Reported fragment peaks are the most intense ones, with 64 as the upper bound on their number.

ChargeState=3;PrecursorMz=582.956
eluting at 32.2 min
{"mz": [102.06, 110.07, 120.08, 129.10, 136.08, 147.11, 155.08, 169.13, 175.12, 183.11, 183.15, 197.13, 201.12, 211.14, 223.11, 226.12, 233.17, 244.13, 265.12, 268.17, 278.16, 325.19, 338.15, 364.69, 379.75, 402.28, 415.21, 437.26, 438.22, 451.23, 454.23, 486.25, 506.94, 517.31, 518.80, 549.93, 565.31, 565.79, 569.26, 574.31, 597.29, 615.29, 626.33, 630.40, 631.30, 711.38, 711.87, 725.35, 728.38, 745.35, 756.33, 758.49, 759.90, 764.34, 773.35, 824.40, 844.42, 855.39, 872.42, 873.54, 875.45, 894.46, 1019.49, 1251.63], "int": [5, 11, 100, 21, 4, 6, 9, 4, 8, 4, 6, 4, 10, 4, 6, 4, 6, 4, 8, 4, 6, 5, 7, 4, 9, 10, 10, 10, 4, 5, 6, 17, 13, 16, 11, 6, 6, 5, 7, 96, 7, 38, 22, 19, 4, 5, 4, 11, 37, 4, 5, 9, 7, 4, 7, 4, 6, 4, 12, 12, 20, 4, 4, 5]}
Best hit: VPLNEDGFFLEAHMK
Estimated probability: 99%
Chemical formula: C80H119N19O23S; Theoretical neutral mass: 1745.8447 Da; Explained intensity: 51%; Bond coverage: 10 of 14
Fragment ions:
102.06	imm. E
110.07	imm. H
120.08	imm. F
129.10	y1-H2O
147.11	y1
169.13	a2
183.15	PL-CO internal
197.13	b2
211.14	PL internal
278.16	y2
325.19	PLN internal
338.15	EAH internal
364.69	y6^2+
415.21	y3
438.22	y7^2+
454.23	PLNE internal
486.25	y4
549.93	y14^3+
569.26	PLNED internal
597.29	y5-H2O
615.29	y5
725.35	b7
728.38	y6
824.40	y14^2+
844.42	a8
855.39	b8-NH3
872.42	b8
875.45	y7
1019.49	b9

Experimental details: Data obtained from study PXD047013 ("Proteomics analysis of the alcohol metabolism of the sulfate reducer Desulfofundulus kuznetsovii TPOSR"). Material from Desulfofundulus sp. TPOSR was analysed. Sample conditions: strain: TPOSR (DSM 110707); genome: GCF_011393055.1; material: cells; treatment: lactate (20 mM) as electron donor; time: mid-exponential phase. Digested with trypsin. Fragment spectra were generated by HCD and measured on Orbitrap Exploris 480.